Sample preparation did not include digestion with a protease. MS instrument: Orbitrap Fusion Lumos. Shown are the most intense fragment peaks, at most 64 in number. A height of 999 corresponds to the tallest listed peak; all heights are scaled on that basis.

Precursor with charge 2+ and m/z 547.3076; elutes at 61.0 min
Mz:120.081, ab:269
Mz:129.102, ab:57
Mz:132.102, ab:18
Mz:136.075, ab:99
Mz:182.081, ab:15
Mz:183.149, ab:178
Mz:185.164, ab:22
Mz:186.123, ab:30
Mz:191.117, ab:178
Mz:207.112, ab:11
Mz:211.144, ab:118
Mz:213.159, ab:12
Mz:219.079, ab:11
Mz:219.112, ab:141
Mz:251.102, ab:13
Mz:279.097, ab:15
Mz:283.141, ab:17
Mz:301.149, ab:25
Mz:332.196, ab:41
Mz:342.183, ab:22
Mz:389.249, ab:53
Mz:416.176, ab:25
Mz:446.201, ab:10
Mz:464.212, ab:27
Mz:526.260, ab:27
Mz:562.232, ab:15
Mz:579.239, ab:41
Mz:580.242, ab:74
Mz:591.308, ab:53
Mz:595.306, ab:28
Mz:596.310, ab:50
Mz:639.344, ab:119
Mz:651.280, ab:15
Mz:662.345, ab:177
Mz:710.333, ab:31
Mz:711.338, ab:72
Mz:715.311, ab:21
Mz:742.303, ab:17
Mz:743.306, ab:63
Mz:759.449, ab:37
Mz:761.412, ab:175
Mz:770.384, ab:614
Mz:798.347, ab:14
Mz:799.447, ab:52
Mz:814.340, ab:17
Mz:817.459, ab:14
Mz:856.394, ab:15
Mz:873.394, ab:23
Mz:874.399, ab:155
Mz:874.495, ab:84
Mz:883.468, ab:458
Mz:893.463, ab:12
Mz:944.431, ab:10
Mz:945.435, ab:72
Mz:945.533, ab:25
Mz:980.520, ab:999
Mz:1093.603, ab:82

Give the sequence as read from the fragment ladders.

Precursor (2+) at m/z 547.3076: neutral mass 1092.601 Da.

Start at 19.018 (water plus a proton) and follow the y series from the C-terminus:
y1 182.081: +163.063 = Y
y 526.260: +344.179 = a stretch that the mass alone does not identify
y 639.344: +113.084 = L/I
y 770.384: +131.040 = M
y 883.468: +113.084 = L/I
y 980.520: +97.052 = P
Subtract the last y ion from the whole peptide (MH+): 113.09 = L/I

These singly charged ions give only part of the sequence: LPLML[344.179 Da]Y. L stands for leucine or isoleucine, which have the same mass.

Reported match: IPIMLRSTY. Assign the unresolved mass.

- RST: calculated 344.181, observed 344.179
Its calculated mass is 1092.600 Da, and the precursor gives 1092.601.

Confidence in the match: very high, 99%
Annotated peaks: 980.520 = y8; 770.384 = y6; 883.468 = y7; 183.149 = a2; 639.344 = y5; 211.144 = b2; 136.075 = Y immonium; 1093.603 = p; 526.260 = y4; 342.183 = internal PIM; 182.081 = y1
Likely co-fragmented peptide: FAYDGKDYL (2+, m/z 546.26): 132.102 = y1; 219.112 = b2; 595.306 = y5; 710.333 = y6; 873.394 = y7; 944.431 = y8